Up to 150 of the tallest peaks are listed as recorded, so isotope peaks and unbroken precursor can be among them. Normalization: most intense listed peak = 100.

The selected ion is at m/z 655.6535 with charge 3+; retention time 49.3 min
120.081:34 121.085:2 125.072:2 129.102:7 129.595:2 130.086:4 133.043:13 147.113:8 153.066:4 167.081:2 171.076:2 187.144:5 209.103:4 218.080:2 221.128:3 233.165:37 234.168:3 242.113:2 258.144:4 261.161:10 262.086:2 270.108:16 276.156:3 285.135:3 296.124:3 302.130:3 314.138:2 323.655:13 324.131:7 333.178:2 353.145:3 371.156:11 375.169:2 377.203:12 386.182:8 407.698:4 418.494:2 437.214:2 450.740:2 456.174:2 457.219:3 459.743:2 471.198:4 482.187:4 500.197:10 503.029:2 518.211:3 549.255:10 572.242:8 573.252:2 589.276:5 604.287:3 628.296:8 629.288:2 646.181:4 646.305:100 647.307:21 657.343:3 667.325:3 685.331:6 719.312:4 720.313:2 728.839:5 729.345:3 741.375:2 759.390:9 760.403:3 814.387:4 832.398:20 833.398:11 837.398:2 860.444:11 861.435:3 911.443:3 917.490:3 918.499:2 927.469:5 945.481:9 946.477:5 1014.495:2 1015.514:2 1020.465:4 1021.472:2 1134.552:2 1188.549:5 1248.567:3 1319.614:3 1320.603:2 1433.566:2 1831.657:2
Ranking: {"LFTFHADIC(cam)TLPD(cam)TEK": 0.90}
Modified residues: carbamidomethylation on C9 and carbamidomethylation on D13
Molecular formula: C88H133N21O28S
Theoretical neutral mass: 1963.9350 Da
Mass error: +1.9 ppm
Matched intensity: 80%
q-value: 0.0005
Protein's organism: Bos taurus
Observed mass: 1963.939 Da
Assignments: {"120.081": "immonium F", "121.085": "immonium F isotope", "129.102": "y_1-H2O", "130.086": "y_1-NH3", "133.043": "immonium C(cam)", "147.113": "y_1", "209.103": "internal-HA", "233.165": "a_2", "234.168": "a_2 isotope", "242.113": "internal-PD(cam)-CO", "258.144": "y_2-H2O", "261.161": "b_2", "262.086": "internal-C(cam)T", "270.108": "internal-PD(cam)", "276.156": "y_2", "285.135": "internal-FH", "323.655": "y_5++", "324.131": "internal-HAD", "353.145": "internal-PD(cam)T-H2O", "371.156": "internal-PD(cam)T", "375.169": "internal-IC(cam)T", "377.203": "y_3", "386.182": "internal-TFH", "407.698": "b_7-H2O++", "437.214": "internal-HADI", "457.219": "internal-TFHA", "471.198": "internal-FHAD", "500.197": "internal-PD(cam)TE", "549.255": "y_4", "628.296": "y_5-H2O", "646.305": "y_5", "647.307": "y_5 isotope", "728.839": "y_12++", "729.345": "y_12++ isotope", "741.375": "y_6-H2O", "759.390": "y_6", "814.387": "b_7-H2O", "832.398": "b_7", "833.398": "b_7 isotope", "860.444": "y_7", "917.490": "a_8", "918.499": "a_8 isotope", "927.469": "b_8-H2O", "945.481": "b_8", "946.477": "b_8 isotope", "1020.465": "y_8", "1021.472": "y_8 isotope", "1188.549": "b_10-H2O", "1248.567": "y_10", "1319.614": "y_11"}

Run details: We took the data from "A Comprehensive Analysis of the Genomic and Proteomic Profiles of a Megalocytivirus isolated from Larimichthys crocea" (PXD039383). The analysed material came from Megalocytivirus sp. Genome sequencing and label-free proteomics of a megalocytivirus strain isolated from large yellow croaker, aimed at cataloguing the viral proteins. One run analyses the supernatant of virus-infected MFF-1 cells and one analyses sucrose-gradient purified virions. Conditions of this sample: strain: FD201807; material: supernatant of virus-infected cells; genome: OQ475017. Peptides were generated by digestion with trypsin. Mass spectrometer Q Exactive HF, fragmentation HCD.